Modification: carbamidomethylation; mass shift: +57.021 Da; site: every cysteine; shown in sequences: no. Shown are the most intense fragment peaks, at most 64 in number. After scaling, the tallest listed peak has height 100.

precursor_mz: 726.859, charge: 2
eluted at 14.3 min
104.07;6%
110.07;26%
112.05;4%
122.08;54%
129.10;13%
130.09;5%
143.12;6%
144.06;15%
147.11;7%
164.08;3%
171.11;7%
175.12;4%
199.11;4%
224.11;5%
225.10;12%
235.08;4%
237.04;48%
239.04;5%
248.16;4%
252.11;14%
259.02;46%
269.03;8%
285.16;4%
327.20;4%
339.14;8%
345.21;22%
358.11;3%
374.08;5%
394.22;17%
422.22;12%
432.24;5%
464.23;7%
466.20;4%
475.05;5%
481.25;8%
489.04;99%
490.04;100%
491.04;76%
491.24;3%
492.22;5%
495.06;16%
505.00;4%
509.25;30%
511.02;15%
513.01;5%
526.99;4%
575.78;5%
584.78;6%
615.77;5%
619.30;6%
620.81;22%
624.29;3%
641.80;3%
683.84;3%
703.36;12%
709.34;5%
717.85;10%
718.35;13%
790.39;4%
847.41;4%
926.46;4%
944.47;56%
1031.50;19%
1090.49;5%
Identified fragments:
y1+ +K	147.11
y2+ +T	248.16
y3+ +P	345.21
y4+ +S	432.24
y7+ +PSS	703.36
y8+ +S	790.39
y10+ +PG	944.47
y11+ +S	1031.50
y12++ +H	584.78
y13++ +N	641.80
b2+ +AV	171.11
b3+ +N	285.16
b4+ +H	422.22
b5+ +S	509.25
b9+	847.41
y1-H2O+	129.10
y1-NH3+	130.09
y3-H2O+	327.20
y10-H2O+	926.46
y10-NH3++	464.23
y12-H2O++	575.78
b5-H2O+	491.24
b5-NH3+	492.22
b12-H2O+	1090.49
a2+	143.12
a4+	394.22
a5+	481.25
precursor-H2O++	717.85
precursor-NH3++	718.35
int(NHS)	339.14
imm(H)	110.07
Ranked matches:
1. AVNHSPGSPSSSPTK [0.99]
Mods: none | Bond coverage: 11 of 14 | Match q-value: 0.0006

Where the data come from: The sample is from Macrostomum lignano. Experimental condition: strain: DV1. Proteins were digested with trypsin. Peptides were fragmented with HCD and the spectra were recorded on Q Exactive.